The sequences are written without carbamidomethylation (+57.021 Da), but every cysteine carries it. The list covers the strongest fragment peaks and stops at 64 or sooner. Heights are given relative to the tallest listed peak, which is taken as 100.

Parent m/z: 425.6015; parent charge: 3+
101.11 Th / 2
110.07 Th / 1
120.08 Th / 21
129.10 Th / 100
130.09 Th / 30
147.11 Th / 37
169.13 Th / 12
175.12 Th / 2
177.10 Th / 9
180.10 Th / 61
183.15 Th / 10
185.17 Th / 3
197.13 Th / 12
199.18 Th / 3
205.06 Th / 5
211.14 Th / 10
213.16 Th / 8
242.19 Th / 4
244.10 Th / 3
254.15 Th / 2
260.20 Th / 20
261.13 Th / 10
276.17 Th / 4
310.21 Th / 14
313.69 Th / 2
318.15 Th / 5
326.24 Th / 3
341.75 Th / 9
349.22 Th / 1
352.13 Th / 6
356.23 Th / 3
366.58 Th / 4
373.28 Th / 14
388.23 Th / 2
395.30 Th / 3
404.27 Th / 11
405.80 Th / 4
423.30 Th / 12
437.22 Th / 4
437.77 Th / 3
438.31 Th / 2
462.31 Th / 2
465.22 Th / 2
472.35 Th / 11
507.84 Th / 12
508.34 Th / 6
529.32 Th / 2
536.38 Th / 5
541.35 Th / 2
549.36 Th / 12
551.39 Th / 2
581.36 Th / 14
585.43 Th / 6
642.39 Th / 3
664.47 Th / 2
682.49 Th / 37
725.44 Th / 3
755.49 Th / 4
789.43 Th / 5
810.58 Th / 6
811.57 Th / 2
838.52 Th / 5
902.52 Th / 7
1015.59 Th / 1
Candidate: LM(+15.99)GFKPLVLLK (99%)
Elemental formula: C62H107N13O13S; Calculated monoisotopic mass: 1273.7832 Da; Precursor error: -0.4 ppm; Cleavages seen: 10 of 10; From protein: X-ray repair cross-complementing protein 6 (XRCC6, P12956); Protein positions: 347-357; Order taken from the database: none
Peak assignments:
y1-H2O 129.10
y1 147.11
y6 682.49
y1-NH3 130.09
immonium F 120.08
y2 260.20
int PLV 310.21
y10(2+) 581.36
y3 373.28
int PLVL 423.30
b2-CH4SO 197.13
y10-CH4SO(2+) 549.36
y9(2+) 507.84
y4 472.35
precursor-CH4SO(3+) 404.27
b2 261.13
y6(2+) 341.75
b8 902.52
int M(+15.99)GF 352.13
y7 810.58
y5 585.43
b3 318.15
b8-CH4SO 838.52
int PLVLL 536.38
a4 437.22
y2-H2O 242.19
int LVL 326.24
b3-CH4SO 254.15
b4 465.22
int KPLV 438.31
immonium K 101.11
b5-CH4SO 529.32

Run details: The sample was sourced from Homo sapiens. The sample: treatment: SP1 motif DNA; method: label-free. Fragmentation type: HCD.